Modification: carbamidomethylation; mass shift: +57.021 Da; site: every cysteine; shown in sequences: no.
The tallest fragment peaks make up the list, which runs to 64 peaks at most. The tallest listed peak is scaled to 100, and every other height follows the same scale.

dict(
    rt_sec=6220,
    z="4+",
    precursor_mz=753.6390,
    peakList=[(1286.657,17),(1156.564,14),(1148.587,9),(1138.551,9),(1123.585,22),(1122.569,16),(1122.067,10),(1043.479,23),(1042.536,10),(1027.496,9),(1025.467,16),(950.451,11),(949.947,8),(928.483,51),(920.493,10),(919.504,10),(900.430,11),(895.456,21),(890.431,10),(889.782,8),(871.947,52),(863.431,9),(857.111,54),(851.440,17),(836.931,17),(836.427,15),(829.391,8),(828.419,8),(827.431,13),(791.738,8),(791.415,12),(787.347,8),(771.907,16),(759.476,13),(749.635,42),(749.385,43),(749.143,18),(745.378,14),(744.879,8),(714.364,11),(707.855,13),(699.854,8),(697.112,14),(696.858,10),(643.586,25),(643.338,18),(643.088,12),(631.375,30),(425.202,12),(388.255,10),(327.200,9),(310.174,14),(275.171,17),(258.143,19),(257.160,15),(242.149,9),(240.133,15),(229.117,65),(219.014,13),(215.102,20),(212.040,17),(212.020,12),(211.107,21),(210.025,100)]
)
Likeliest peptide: EVVDPTKCNLLAEKQYGFCKGSVIQK
P(correct): 0.99
Alternative assignments: none close
Mass error: +0.4 ppm
Cleavages seen: 17 of 25
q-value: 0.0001
Source protein: Alpha-2-HS-glycoprotein (AHSG, P12763)
Protein's organism: Bos taurus
Stretches of unproven order: E1-V2, P5-K7, C8-N9, G17-F18, G21-V23, Q25-K26
Peak identities: 275.17 y(2) | 388.26 y(3) | 631.38 y(6) | 759.48 y(7) | 919.50 y(8) | 1123.59 y(10) | 1286.66 y(11) | 707.86 y(12) 2+ | 771.91 y(13) 2+ | 836.43 y(14) 2+ | 871.95 y(15) 2+ | 928.48 y(16) 2+ | 1122.07 y(19) 2+ | 857.11 y(22) 3+ | 895.46 y(23) 3+ | 229.12 b(2) | 1043.48 b(9) | 1156.56 b(10) | 257.16 y(2)-H2O | 258.14 y(2)-NH3 | 211.11 b(2)-H2O | 310.17 b(3)-H2O | 425.20 b(4)-H2O | 1025.47 b(9)-H2O | 1138.55 b(10)-H2O | 749.39 p-NH3 4+ | 215.10 internal VD | 242.15 internal IQ | 327.20 internal PTK | 749.64 p-NH3 4+ isotope | 836.93 y(14) 2+ isotope | 1122.57 y(19) 2+ isotope

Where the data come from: Organisms in this study: Homo sapiens and Mus musculus. The digesting enzyme was trypsin. Instrument for these spectra: Q Exactive.